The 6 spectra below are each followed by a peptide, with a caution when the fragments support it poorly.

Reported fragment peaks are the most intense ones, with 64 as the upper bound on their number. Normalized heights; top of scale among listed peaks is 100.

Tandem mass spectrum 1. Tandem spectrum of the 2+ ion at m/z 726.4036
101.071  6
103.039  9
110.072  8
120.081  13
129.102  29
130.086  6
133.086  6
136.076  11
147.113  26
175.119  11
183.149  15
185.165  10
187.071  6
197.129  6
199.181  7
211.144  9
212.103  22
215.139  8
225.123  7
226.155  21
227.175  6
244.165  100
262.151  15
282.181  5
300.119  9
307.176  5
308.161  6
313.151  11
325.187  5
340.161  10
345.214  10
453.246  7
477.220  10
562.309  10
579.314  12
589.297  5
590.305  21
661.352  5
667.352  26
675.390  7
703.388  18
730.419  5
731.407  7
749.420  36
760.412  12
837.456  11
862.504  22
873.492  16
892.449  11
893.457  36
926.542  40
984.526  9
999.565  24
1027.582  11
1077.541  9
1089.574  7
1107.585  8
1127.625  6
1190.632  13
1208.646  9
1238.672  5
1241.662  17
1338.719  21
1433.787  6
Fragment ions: nothing assigned
Top candidate: no reliable match

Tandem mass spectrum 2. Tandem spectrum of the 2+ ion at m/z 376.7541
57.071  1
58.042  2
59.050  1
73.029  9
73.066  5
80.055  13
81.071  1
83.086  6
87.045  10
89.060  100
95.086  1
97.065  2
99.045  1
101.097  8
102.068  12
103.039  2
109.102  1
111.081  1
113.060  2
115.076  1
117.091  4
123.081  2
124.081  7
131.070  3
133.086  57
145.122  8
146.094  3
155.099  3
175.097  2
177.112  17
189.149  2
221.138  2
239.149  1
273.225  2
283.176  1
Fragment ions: nothing assigned
Top candidate: unidentified

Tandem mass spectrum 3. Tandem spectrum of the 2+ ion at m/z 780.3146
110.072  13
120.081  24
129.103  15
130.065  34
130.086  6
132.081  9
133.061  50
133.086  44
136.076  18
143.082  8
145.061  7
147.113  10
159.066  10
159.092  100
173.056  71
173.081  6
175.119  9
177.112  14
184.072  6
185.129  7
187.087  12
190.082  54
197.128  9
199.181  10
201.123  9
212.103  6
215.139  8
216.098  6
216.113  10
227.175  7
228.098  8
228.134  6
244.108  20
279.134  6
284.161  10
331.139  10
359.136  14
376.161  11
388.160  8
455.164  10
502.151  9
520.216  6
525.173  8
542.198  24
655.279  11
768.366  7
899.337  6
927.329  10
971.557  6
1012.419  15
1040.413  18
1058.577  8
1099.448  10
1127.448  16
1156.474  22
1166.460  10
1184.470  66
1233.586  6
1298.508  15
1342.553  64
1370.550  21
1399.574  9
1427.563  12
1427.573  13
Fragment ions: nothing assigned
Top candidate: not identified

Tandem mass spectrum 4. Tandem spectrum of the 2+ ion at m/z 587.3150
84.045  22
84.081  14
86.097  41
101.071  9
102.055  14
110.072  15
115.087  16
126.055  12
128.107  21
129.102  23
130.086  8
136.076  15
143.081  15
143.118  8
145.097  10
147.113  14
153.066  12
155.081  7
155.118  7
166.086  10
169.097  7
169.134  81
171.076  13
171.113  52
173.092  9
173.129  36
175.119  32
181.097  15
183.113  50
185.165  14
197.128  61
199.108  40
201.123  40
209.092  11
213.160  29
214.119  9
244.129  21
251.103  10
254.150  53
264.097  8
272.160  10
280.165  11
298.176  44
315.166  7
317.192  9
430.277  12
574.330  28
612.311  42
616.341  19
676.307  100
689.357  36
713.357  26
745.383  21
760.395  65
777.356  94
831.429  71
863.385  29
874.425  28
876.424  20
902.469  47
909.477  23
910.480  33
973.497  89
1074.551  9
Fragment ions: nothing assigned
Top candidate: not identified

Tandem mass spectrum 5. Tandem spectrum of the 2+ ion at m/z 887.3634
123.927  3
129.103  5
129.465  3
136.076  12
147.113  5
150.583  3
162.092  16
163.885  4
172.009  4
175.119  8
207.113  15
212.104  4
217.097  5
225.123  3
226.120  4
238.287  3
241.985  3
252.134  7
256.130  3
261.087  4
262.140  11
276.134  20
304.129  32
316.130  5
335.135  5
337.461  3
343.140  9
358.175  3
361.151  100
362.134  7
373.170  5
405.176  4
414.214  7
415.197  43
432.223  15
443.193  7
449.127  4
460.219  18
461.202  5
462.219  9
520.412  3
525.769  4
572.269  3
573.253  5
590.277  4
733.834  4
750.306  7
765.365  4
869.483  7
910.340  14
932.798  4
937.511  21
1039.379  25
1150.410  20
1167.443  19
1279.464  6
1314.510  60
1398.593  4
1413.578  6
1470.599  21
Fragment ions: nothing assigned
Top candidate: no peptide assigned

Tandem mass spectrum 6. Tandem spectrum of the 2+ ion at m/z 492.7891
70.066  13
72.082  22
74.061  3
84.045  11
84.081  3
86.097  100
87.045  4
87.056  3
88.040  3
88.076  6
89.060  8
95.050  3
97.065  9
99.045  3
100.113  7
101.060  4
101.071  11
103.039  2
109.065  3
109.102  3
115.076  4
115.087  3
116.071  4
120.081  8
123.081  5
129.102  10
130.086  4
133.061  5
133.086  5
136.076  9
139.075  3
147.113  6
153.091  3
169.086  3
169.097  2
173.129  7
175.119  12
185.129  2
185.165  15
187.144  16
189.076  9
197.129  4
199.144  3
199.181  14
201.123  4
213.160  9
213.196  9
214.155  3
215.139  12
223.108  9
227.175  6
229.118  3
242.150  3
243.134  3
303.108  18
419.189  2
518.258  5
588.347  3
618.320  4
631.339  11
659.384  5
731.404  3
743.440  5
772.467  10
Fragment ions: nothing assigned
Top candidate: no reliable match

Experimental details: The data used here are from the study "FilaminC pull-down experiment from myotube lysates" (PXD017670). The study's record names Homo sapiens and Mus musculus. The proteins were cleaved with trypsin. Instrument: Q Exactive. These are deconvoluted peaks, so an ion of higher charge, the precursor included, can appear at its 1+ m/z.